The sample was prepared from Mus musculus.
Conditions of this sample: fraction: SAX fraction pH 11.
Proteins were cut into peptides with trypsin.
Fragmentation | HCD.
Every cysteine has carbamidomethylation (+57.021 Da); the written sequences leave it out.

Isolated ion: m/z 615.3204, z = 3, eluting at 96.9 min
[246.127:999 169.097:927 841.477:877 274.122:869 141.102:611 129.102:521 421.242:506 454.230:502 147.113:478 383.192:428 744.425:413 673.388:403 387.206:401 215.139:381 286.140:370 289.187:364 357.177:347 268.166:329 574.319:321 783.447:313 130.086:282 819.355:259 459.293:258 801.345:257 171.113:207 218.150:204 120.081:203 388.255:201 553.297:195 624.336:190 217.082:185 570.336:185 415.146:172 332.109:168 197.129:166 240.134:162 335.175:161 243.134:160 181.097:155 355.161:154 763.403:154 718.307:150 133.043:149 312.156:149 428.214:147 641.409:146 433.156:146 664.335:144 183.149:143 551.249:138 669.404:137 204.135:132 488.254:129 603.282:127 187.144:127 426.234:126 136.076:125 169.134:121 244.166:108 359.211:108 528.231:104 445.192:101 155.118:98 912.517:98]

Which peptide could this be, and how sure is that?
CIITDDTLAPAVDAVAAK, high, 99%

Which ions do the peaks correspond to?
a2 246.127 | int(AP) 169.097 | y9 841.477 | b2 274.122 | int(AP-CO) 141.102 | y1-H2O 129.102 | y9(2+) 421.242 | int(PAVDA) 454.230 | y1 147.113 | int(PAVD) 383.192 | y8 744.425 | y7 673.388 | b3 387.206 | int(IT) 215.139 | int(AVD) 286.140 | y3 289.187 | int(AVDA) 357.177 | int(PAV) 268.166 | y6 574.319 | y1-NH3 130.086 | b7 819.355 | y5 459.293 | b7-H2O 801.345 | int(AV) 171.113 | y2 218.150 | y4 388.255 | int(PAVDAV) 553.297 | int(TD) 217.082 | int(TDD) 332.109 | int(IT-H2O) 197.129 | int(APA) 240.134 | b6 718.307 | a1 133.043 | int(TDDT) 433.156 | b4 488.254 | b5 603.282 | int(IT-CO) 187.144 | a3 359.211 | int(ITDD) 445.192 | y10 912.517

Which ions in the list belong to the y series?
y1, y2, y3, y4, y5, y6, y7, y8, y9 and y10.

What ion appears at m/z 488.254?
m/z 488.254 is identified as b4, representing the first 4 residues (CIIT), charge 1+.